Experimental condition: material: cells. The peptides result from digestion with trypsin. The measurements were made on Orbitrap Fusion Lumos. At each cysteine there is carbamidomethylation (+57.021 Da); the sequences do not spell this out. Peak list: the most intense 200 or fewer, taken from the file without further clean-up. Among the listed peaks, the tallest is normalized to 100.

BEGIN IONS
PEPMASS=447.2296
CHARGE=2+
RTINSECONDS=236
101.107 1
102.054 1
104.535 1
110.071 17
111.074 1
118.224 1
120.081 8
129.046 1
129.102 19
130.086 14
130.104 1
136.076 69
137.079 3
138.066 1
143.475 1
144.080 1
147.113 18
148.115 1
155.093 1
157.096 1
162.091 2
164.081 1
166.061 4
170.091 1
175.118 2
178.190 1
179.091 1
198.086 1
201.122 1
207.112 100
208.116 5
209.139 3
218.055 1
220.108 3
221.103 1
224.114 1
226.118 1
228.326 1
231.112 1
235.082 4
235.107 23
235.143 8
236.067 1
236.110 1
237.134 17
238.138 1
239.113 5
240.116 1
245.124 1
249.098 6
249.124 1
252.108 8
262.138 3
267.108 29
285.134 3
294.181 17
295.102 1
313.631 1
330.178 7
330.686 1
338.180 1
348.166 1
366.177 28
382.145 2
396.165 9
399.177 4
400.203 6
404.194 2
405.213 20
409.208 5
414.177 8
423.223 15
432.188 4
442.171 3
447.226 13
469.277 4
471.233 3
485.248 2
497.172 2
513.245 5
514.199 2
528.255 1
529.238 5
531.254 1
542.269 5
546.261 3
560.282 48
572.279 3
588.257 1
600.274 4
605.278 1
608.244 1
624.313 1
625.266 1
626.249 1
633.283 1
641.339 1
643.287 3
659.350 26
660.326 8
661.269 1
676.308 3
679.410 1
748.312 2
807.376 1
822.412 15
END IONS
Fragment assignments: y1 at 147.113, y2 at 294.181, y3 at 423.223, y4 at 560.282, y5 at 659.350, y5^2 at 330.178, y6 at 822.412, b2 at 235.107, b4 at 471.233, b5 at 600.274, y1-18 at 129.102, y1-17 at 130.086, y3-18 at 405.213, y4-18 at 542.269, y5-18 at 641.339, a2 at 207.112, a5 at 572.279, prec^2 at 447.226, int VH-28 at 209.139, int VH at 237.134, int HE-28 at 239.113, int HE-18 at 249.098, int HE at 267.108, int VHE-18 at 348.166, int VHE at 366.177, int HEF-18 at 396.165, int HEF at 414.177, int VHEF at 513.245, int YVHE at 529.238, Imm-K at 101.107, Imm-E at 102.054, Imm-H at 110.071, Imm-F at 120.081, Imm-Y at 136.076, Imm-H 13C at 111.074, y1-18 13C at 130.104, Imm-Y 13C at 137.079, y1 13C at 148.115, a2 13C at 208.116, b2 13C at 236.110, int VH 13C at 238.138, int HE-28 13C at 240.116
Peptide: AYVHEFK
Probability: 99%
PTMs: none; Elemental formula: C43H60N10O11; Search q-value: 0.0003